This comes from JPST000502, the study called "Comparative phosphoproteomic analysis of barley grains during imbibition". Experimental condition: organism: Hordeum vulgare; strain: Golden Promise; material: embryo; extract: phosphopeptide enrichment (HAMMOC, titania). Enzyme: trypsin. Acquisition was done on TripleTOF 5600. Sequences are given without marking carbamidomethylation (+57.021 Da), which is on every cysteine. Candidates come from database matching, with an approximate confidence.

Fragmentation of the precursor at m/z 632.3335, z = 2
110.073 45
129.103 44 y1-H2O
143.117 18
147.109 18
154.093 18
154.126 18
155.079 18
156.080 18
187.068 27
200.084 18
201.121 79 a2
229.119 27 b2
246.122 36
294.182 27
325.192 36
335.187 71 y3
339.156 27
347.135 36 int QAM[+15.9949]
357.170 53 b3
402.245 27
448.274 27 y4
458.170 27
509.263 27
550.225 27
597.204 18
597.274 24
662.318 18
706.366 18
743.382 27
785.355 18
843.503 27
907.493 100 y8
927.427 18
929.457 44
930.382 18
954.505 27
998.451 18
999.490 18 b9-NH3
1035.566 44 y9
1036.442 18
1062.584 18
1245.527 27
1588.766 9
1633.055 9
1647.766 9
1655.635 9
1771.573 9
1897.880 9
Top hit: DLQAM[+15.9949]QLLSTK [90%]
Modifications: oxidation on M5
Monoisotopic mass: 1262.6540 Da
Bond coverage: 4 of 10
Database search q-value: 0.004
Measured neutral mass: 1262.652 Da
Order taken from the database: D1-L2, A4-L7, S9-K11